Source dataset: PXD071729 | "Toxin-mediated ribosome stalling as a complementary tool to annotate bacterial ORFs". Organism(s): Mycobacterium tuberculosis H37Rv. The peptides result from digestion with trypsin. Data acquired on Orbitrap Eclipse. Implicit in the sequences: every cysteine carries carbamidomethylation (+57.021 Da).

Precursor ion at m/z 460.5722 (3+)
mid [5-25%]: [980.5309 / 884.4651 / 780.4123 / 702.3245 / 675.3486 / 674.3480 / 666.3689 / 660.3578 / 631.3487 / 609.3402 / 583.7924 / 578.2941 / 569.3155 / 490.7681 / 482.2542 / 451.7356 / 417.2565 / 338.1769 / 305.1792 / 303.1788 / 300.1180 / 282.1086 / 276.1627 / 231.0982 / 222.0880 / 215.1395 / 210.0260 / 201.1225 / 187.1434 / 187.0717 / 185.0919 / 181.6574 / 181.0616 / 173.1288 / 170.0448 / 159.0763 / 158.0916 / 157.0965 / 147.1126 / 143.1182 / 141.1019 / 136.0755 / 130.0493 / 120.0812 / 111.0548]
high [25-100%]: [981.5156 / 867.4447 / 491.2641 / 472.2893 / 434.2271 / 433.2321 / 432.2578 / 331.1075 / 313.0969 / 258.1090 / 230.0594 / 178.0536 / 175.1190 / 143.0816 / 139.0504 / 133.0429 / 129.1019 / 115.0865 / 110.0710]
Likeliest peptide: AAADALSNGHPVTR
Confidence: very high, 99%
Modifications: none; Molecular formula: C57H94N20O20; Monoisotopic mass: 1378.6953 Da; Share of listed intensity explained: 35%; Bonds covered: 8 of 13; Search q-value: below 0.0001; Protein: Glycerol-3-phosphate acyltransferase (plsB, P9WI61); Taxon: Mycobacterium tuberculosis; Neutral mass: 1378.695 Da
Identified fragments:
ion	m/z
immonium H	110.0710
a2	115.0865
b2	143.0816
y1-NH3	158.0916
y1	175.1190
int(AAD)	258.1090
y5++	305.1792
y8++	434.2271
y4	472.2893
y9-NH3++	482.2542
y9++	490.7681
y5	609.3402
y6	666.3689
y7	780.4123
y8	867.4447
y9	980.5309